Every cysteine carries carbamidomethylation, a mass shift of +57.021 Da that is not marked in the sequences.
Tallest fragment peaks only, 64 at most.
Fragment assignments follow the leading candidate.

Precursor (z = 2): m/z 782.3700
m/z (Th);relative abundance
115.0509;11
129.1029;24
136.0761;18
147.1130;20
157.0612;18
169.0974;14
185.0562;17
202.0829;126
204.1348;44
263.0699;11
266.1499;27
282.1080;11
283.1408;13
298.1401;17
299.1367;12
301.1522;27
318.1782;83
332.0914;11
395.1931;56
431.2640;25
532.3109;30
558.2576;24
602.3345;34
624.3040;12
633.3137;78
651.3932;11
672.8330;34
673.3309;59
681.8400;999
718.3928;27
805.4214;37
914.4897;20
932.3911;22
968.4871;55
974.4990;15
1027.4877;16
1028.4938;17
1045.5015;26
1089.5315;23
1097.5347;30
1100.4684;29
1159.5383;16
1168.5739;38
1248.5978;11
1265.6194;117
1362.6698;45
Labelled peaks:
147.1130 → y1
204.1348 → y2
318.1782 → y3
431.2640 → y4
532.3109 → y5
718.3928 → y6
805.4214 → y7
968.4871 → y8
1097.5347 → y9
1168.5739 → y10
1265.6194 → y11
633.3137 → y11^2
1362.6698 → y12
681.8400 → y12^2
202.0829 → b2
299.1367 → b3
129.1029 → y1-18
301.1522 → y3-17
1248.5978 → y11-17
624.3040 → y11-18^2
672.8330 → y12-18^2
673.3309 → y12-17^2
185.0562 → b2-17
282.1080 → b3-17
169.0974 → int(PA)
266.1499 → int(PPA)
298.1401 → int(PAE)
395.1931 → int(PPAE)
558.2576 → int(PPAEY)
136.0761 → Imm-Y
Candidate peptides:
1. SNPPAEYSWTINGK (prob. 0.90)
Chemical formula: C70H102N18O23 | Theoretical neutral mass: 1562.7365 Da | Precursor mass error: -7.1 ppm | Backbone bonds with an ion: 12 of 13 | Observed mass: 1562.725 Da | Order taken from the database: S1-N2

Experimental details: The sample under study is from Homo sapiens. The method of fragmentation was HCD.